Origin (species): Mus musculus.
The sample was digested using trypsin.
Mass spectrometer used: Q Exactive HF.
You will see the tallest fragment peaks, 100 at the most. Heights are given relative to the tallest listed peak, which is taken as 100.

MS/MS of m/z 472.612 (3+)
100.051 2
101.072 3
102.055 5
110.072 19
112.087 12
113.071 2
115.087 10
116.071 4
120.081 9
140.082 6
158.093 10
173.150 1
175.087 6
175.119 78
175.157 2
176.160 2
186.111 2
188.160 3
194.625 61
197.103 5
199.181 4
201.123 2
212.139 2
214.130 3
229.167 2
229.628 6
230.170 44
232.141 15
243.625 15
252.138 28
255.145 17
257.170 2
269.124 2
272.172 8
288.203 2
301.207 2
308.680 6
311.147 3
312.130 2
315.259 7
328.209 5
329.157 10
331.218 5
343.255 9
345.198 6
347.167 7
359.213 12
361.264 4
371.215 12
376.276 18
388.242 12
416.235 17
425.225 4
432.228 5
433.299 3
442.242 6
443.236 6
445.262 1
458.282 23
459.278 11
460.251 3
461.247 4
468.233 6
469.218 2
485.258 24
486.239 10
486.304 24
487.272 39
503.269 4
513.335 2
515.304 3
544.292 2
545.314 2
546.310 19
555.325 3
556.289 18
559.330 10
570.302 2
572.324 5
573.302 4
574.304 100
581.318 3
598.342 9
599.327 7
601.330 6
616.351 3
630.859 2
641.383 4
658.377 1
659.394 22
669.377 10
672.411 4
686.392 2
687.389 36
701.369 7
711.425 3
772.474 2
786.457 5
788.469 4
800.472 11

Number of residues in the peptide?
The peptide is 11 residues long.

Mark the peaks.
m/z 175.119: y1 +R
m/z 331.218: y2 +R
m/z 388.242: y3 +G
m/z 194.625: y3 2+
m/z 503.269: y4 +D
m/z 252.138: y4 2+
m/z 616.351: y5 +L
m/z 308.680: y5 2+
m/z 359.213: b1 +(tmt)-E
m/z 416.235: b2 +G
m/z 487.272: b3 +A
m/z 574.304: b4 +S
m/z 687.389: b5 +I
m/z 800.472: b6 +L
m/z 158.093: y1-NH3
m/z 371.215: y3-NH3
m/z 186.111: y3-NH3 2+
m/z 485.258: y4-H2O
m/z 486.239: y4-NH3
m/z 243.625: y4-NH3 2+
m/z 598.342: y5-H2O
m/z 599.327: y5-NH3
m/z 711.425: y6-H2O
m/z 556.289: b4-H2O
m/z 669.377: b5-H2O
m/z 459.278: a3
m/z 546.310: a4
m/z 659.394: a5
m/z 772.474: a6
m/z 201.123: internal-SI
m/z 214.130: internal-GR
m/z 329.157: internal-DGR
m/z 442.242: internal-LDGR
m/z 102.055: immonium E
m/z 112.087: immonium R-NH3
m/z 230.170: tag ion

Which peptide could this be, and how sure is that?
* (tmt)-EGASILLDGRR	0.99

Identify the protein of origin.
Methylmalonate-semialdehyde/malonate-semialdehyde dehydrogenase [acylating], mitochondrial (Aldh6a1, Q9EQ20), residues 377 to 387.

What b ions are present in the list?
b1, b2, b3, b4, b5 and b6.